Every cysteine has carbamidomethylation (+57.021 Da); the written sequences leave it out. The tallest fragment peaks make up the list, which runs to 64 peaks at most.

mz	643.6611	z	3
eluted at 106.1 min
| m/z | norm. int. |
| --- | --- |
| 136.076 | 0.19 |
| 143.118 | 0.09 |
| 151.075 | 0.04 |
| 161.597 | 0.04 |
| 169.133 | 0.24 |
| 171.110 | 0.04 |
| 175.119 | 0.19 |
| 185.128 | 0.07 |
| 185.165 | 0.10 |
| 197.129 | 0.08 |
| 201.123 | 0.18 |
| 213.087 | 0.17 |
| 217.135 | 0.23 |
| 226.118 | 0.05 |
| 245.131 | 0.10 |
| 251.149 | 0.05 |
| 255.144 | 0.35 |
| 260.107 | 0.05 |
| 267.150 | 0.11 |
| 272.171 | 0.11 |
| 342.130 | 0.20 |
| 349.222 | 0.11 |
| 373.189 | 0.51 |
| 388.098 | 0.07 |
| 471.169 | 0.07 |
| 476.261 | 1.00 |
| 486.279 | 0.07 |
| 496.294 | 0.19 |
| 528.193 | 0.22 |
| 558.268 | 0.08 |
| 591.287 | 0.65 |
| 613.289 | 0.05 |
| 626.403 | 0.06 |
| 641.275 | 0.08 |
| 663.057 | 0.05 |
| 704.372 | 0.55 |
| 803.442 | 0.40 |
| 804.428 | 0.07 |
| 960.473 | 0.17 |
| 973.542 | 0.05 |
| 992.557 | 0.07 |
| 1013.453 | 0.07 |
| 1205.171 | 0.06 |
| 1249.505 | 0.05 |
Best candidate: LMQIPDEEGIVIDGFPR 0.99
Modifications: none | Formula: C86H137N21O27S | Mass error: -5.1 ppm | Intensity explained: 70% | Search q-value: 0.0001 | Protein match: Nucleoside-diphosphate kinase (AK5, A0ABI7Y9A9) | Neutral mass: 1927.961 Da | Order not shown by the fragments: L1-M2, P5-E8, G14-F15
Fragment ions: y1 = 175.119, y2 = 272.171, y4 = 476.261, y5 = 591.287, y6 = 704.372, y7 = 803.442, y9 = 973.542, b2 = 245.131, b3 = 373.189, b4 = 486.279, b9 = 1013.453, y2-NH3 = 255.144, a2 = 217.135, internal-GI-CO = 143.118, internal-GI = 171.110, internal-PD = 213.087, internal-MQ = 260.107, internal-PDE = 342.130, internal-PDEE = 471.169, internal-PDEEG = 528.193, internal-PDEEGI = 641.275

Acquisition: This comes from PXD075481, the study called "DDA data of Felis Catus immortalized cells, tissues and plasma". The sample was prepared from Felis catus. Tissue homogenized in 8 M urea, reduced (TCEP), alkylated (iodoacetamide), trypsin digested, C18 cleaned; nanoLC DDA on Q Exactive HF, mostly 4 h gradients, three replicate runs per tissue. Recorded for this sample: material: brain tissue; health: healthy. Digested with trypsin. Instrument and fragmentation method: Q Exactive HF, HCD.